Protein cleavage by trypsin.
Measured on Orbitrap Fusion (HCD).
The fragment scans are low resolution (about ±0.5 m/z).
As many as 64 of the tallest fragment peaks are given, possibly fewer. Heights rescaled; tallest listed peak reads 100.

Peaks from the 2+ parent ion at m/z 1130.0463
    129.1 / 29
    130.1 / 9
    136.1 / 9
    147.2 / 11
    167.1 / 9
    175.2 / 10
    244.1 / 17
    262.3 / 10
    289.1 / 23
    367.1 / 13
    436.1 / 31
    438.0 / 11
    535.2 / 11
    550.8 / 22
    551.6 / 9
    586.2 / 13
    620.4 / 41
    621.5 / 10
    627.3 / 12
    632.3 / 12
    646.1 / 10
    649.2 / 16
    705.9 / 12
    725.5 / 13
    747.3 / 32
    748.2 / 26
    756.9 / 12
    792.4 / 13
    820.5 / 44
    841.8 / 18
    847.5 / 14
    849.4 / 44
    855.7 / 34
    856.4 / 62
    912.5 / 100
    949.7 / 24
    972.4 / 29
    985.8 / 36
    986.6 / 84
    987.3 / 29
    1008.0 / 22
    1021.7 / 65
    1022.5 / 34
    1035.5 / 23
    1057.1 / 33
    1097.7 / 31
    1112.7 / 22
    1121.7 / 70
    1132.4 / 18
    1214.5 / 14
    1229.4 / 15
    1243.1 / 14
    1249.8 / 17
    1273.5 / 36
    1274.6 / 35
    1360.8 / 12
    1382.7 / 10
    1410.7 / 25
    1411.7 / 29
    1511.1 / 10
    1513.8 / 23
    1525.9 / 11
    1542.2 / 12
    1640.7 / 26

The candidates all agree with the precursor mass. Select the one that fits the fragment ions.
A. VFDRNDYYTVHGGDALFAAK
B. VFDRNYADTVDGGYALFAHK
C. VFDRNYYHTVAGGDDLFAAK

Choose A, VFDRNDYYTVHGGDALFAAK.

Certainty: secure, 99%
Peak assignments: 129.1 = y1-H2O; 136.1 = Imm-Y; 147.2 = y1; 289.1 = y3; 436.1 = y4; 620.4 = y6; 621.5 = y6 iso1; 632.3 = b5; 705.9 = b11^2; 747.3 = b6; 756.9 = y14^2; 792.4 = y8; 820.5 = b14^2; 849.4 = y9; 912.5 = b16^2; 949.7 = y17^2; 986.6 = y10; 1021.7 = b18^2; 1057.1 = b19^2; 1273.5 = b10; 1274.6 = b10 iso1; 1382.7 = a11; 1410.7 = b11